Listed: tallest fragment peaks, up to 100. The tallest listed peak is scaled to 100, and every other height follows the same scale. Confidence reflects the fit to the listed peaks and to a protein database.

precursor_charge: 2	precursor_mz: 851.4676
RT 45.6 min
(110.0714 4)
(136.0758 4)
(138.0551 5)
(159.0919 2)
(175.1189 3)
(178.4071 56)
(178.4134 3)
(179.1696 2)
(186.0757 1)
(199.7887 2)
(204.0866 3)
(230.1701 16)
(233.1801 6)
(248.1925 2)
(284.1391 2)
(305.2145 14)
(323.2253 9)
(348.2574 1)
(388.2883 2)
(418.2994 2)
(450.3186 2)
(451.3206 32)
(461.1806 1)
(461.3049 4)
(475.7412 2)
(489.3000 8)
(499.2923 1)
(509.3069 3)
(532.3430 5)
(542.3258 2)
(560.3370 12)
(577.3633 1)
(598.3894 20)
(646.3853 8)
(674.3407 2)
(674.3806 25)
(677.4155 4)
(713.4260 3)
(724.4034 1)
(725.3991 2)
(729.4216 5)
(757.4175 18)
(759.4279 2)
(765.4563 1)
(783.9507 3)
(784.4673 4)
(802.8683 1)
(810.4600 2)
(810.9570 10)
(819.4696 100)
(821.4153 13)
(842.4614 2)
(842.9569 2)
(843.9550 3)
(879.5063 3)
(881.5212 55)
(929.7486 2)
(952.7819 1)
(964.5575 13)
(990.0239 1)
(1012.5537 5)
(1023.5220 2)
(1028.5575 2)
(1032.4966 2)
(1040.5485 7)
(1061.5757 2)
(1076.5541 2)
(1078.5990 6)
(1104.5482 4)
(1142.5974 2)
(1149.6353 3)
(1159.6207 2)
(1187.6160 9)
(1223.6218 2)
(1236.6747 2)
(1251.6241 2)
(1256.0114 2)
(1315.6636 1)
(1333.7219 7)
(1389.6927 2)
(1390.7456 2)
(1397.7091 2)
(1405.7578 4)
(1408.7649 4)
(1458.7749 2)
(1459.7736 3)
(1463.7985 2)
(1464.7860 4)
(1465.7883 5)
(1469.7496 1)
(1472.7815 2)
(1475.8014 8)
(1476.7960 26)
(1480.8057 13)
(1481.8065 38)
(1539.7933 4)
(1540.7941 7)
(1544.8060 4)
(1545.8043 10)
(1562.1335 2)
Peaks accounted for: {"y1 +K(+304.21)": 451.3206, "y2 +F": 598.3894, "y3 +W": 784.4673, "y4 +P": 881.5212, "y5 +M(+15.99)": 1028.5575, "y6 +N": 1142.5974, "b2 +(+304.21)-PS": 489.3000, "b3 +A": 560.3370, "b4 +N": 674.3806, "b5 +M(+15.99)": 821.4153, "b7 +PW": 1104.5482, "b8 +F": 1251.6241, "y5-CH4SO": 964.5575, "y6-CH4SO": 1078.5990, "y7-CH4SO": 1149.6353, "y8-CH4SO": 1236.6747, "b3-H2O": 542.3258, "b5-CH4SO": 757.4175, "b7-CH4SO": 1040.5485, "b8-CH4SO": 1187.6160, "a2": 461.3049, "a3": 532.3430, "a4": 646.3853, "a7": 1076.5541, "a8": 1223.6218, "parent-CH4SO(2+)": 819.4696, "parent-H2O(2+)": 842.4614, "parent-NH3(2+)": 842.9569, "imm. W": 159.0919, "intact tag": 305.2145}
ID: (+304.21)-PSANM(+15.99)PWFK(+304.21)
Match probability: 99%
Alternative assignments: none
Mods: a TMTpro tag on the N-terminus, oxidation on M5 and a TMTpro tag on K9
Theoretical neutral mass: 1700.9205 Da
Error: +0.1 ppm
Matched intensity: 52%
Cleavage: one end was not made by the enzyme

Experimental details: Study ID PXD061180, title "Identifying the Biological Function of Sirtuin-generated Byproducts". Sample source (organism): Homo sapiens. Experimental condition: strain: HCT116; material: cell lysate; extract: soluble fraction after 48-58 °C heat gradient; multiplexed treatments: water control, O-acetyl-ADP-ribose, ADP-ribose, nicotinamide, NAD, AMP (1 mM each). The proteins were cleaved with trypsin. How were the spectra acquired? On Orbitrap Fusion Lumos, using HCD.